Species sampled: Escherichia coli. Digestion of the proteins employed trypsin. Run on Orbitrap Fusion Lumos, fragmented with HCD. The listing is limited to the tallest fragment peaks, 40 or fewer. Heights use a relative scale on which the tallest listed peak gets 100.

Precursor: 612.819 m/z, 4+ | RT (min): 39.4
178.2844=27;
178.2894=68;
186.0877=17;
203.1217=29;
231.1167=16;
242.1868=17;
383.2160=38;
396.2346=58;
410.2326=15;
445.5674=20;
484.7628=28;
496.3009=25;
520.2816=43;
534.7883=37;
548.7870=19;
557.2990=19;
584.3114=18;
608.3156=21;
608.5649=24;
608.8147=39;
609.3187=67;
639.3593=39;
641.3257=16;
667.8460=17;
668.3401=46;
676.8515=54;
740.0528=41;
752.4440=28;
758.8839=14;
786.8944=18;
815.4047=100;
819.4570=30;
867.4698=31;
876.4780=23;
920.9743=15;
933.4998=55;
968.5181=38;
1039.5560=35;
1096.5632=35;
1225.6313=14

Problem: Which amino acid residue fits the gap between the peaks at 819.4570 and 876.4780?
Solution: The separation is 57.0210, consistent with glycine (G) at residue mass 57.0215.

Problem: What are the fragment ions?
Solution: 186.0877: int. QG | 203.1217: a2 | 231.1167: b2 | 383.2160: y3 | 410.2326: b7^2 | 484.7628: y8^2 | 496.3009: y4 | 520.2816: y9^2 | 548.7870: b10^2 | 584.3114: y10^2 | 608.3156: precursor-18^4 | 608.5649: precursor-17^4 | 608.8147: precursor-17^4+i | 609.3187: b5 | 639.3593: y5 | 641.3257: b12^2 | 667.8460: y12-18^2 | 668.3401: y12-17^2 | 676.8515: y12^2 | 740.0528: y20^3 | 752.4440: y6 | 786.8944: y14^2 | 815.4047: y15^2 | 819.4570: b7 | 867.4698: y7 | 876.4780: b8 | 933.4998: b9 | 968.5181: y8 | 1039.5560: y9 | 1096.5632: b10

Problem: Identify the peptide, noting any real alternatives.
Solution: VMIHQPLGGYQGQATDIE(+14.02)IHAR (confidence 0.90)